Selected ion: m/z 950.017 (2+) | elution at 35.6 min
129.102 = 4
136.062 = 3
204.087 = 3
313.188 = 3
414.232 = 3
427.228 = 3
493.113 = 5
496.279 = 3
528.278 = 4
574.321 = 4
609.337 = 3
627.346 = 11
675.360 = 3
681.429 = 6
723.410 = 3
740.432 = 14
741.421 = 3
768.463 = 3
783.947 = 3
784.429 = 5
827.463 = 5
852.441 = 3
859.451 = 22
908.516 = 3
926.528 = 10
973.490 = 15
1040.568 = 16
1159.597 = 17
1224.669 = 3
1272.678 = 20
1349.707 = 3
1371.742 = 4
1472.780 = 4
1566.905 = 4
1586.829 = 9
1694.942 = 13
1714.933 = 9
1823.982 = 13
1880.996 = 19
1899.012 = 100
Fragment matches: y5 (574.321), y6 +T (675.360), y8 +PS (859.451), y9 +N (973.490), y11 +SV (1159.597), y12 +I (1272.678), y13 +V (1371.742), y14 +T (1472.780), y15 +N (1586.829), y16 +K (1714.933), b3 +SPK (313.188), b4 +N (427.228), b5 +T (528.278), b6 +V (627.346), b7 +I (740.432), b8 +S (827.463), b9 +V (926.528), b10 +N (1040.568), b12 +PS (1224.669), b15 +TKL (1566.905), b15++ (783.947), b16 +Q (1694.942), b17 +E (1823.982), b6-H2O (609.337), b7-NH3 (723.410), b9-H2O (908.516), precursor (1899.012), ISVN internal (414.232)
Best candidate: SPKNTVISVNPSTKLQEG (prob. 99%)
Mods: none | Chemical formula: C81H139N23O29 | Calculated monoisotopic mass: 1898.0109 Da | Explained intensity: 84% | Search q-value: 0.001 | Protein match: Vascular cell adhesion protein 1 (VCAM1, P19320) | Position in protein: 222-239 | Organism: Homo sapiens | Precursor neutral mass: 1898.019 Da | Residues the ladder does not order: S1-P2, P11-S12, K14-L15

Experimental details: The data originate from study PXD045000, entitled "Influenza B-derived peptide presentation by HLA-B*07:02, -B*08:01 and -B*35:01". Sample organism: Homo sapiens. Sample details: strain: C1R.B*35:01; material: B-lymphoblastoid cells; genotype: transfected with HLA-B*35:01; treatment: uninfected; extract: HLA class I peptides immunopurified with W6/32 antibody; fraction: pool 4. The peptides went into the measurement without being digested by a protease. Run on Q Exactive.